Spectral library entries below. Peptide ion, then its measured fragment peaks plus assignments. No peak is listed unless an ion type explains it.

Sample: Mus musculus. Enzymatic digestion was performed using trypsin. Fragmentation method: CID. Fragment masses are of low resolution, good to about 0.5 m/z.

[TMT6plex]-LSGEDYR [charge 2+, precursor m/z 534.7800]
338.27[847] y2;525.77[46] parent-H2O++;616.27[25] b4;731.42[999] b5
Confidence: very likely

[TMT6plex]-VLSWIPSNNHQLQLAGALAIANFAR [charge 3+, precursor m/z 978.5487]
507.25[137] y4;578.11[266] y5;689.55[186] b10++;691.24[413] y6;715.29[148] b4;753.43[850] b11++;762.29[394] y7;810.05[793] b12++;
828.32[676] b5;829.29[379] b5 13C;847.59[136] y16++;865.39[123] b13-NH3++ or b13-H2O++;874.44[558] b13++;875.39[330] y8;876.30[113] y8 13C;921.55[149] b14-H2O++;
931.02[999] b14++;946.56[173] y9;961.46[151] y18++;966.39[692] b15++;994.55[404] b16++;1003.36[846] y10;1004.51[586] y10 13C;1020.96[137] b17-H2O++;
1030.38[489] b17++;1053.86[559] y20++;1074.51[642] y11;1075.56[353] y11 13C;1086.85[848] b18++;1187.53[348] y12;1188.48[207] y12 13C;1315.51[292] y13;
1380.56[162] b24++;1428.70[215] y14
Confidence: near certain

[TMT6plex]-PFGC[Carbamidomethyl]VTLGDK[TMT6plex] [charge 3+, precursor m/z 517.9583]
376.35[186] y1;381.64[56] y5++;446.46[180] b6++;491.21[199] y2;492.26[48] y2 13C;493.97[999] b7-H2O++;502.97[740] b7++ or a3;512.16[138] parent-H2O+++;
530.10[22] y3-H2O;548.15[604] y3;549.23[191] y3 13C;661.24[47] y4;662.25[14] y4 13C;873.25[23] b6-H2O;891.22[49] b6;892.13[22] b6 13C
Confidence: near certain